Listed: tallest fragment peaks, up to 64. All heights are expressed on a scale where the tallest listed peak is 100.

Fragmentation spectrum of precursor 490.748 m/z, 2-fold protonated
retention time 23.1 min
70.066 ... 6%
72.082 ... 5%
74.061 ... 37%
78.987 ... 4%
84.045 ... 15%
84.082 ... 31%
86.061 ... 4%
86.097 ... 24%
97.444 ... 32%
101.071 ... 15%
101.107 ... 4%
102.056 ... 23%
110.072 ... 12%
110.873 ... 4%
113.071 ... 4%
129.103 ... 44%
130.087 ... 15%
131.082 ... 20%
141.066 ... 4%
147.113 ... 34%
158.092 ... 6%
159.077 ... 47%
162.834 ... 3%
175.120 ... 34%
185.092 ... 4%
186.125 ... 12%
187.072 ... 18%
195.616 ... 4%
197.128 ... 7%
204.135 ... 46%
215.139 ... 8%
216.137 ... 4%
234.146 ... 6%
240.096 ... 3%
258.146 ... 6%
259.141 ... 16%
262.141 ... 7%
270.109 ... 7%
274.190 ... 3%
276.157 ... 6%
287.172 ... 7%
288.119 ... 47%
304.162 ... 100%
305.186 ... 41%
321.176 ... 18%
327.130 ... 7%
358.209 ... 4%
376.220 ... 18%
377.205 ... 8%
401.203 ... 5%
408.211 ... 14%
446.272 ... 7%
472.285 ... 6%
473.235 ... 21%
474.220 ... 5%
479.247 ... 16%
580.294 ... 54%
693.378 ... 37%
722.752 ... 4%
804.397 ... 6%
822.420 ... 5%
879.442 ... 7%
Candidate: TGEITASSSK
Posterior probability: 99%
Other possibilities: nothing close
PTMs: none
Chemical formula: C39H69N11O18
Calculated mass: 979.4822 Da
Bonds covered: 9 of 9
Fragment assignments: [(74.061, "a1"), (84.045, "imm. E-18"), (84.082, "imm. K-17"), (86.097, "imm. L/I"), (101.107, "imm. K"), (102.056, "imm. E"), (129.103, "y1-18"), (130.087, "y1-17"), (131.082, "a2"), (141.066, "b2-18"), (147.113, "y1"), (159.077, "b2"), (216.137, "y2-18"), (234.146, "y2"), (270.109, "b3-18"), (288.119, "b3"), (321.176, "y3"), (401.203, "b4"), (408.211, "y4"), (479.247, "y5"), (580.294, "y6"), (693.378, "y7"), (822.420, "y8"), (879.442, "y9")]

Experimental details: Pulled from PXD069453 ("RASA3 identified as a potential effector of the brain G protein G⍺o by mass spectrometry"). Sample origin: Mus musculus. Experimental condition: material: whole brain lysate immunoprecipitate; treatment: anti-Gαo IP, GDP; dose: 100 µM nucleotide; extract: gel plug in-gel tryptic digest. Digestion: trypsin. Which instrument and fragmentation? Q Exactive Plus and HCD.